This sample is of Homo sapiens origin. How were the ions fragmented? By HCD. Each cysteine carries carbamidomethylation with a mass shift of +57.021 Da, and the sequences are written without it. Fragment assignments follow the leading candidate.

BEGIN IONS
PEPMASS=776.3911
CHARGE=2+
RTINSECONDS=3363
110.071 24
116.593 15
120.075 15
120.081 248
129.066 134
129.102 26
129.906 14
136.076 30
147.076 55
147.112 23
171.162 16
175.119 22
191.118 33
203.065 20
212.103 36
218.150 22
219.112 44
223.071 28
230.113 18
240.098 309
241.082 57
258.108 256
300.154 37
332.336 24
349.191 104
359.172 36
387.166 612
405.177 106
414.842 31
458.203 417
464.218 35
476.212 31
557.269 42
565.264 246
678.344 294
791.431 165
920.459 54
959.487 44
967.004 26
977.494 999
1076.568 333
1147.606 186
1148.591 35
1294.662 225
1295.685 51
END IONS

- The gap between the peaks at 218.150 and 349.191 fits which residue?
  Peak-to-peak difference 131.041; matches methionine (M), residue mass 131.040.

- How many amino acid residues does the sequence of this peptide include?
  Residue count: 14.

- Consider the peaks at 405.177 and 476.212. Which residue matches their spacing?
  Peak-to-peak difference 71.035; matches alanine (A), residue mass 71.037.

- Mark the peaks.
  147.112,y1 +K
218.150,y2 +A
349.191,y3 +M
464.218,y4 +D
565.264,y5 +T
678.344,y6 +I
791.431,y7 +I
977.494,y9 +GE
1076.568,y10 +V
1147.606,y11 +A
1294.662,y12 +F
258.108,b2 +EQ
405.177,b3 +F
476.212,b4 +A
129.102,y1-18
959.487,y9-18
240.098,b2-18
241.082,b2-17
387.166,b3-18
458.203,b4-18
557.269,b5-18
230.113,a2
191.118,int(FA-28)
219.112,int(FA)
300.154,int(GEI)
120.081,Imm-F

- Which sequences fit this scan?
  EQFAVGEIITDMAK
Confidence: firm, 99%
Could also be: none in contention

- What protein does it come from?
  Serine/threonine-protein kinase VRK1 (VRK1, Q99986), residues 21 to 34.

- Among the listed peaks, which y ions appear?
  y1, y2, y3, y4, y5, y6, y7, y9, y10, y11 and y12.

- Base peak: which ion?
  The signal at m/z 977.494 is annotated y9: the last 9 residues (GEIITDMAK), charge 1+.

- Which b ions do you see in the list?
  b2, b3 and b4.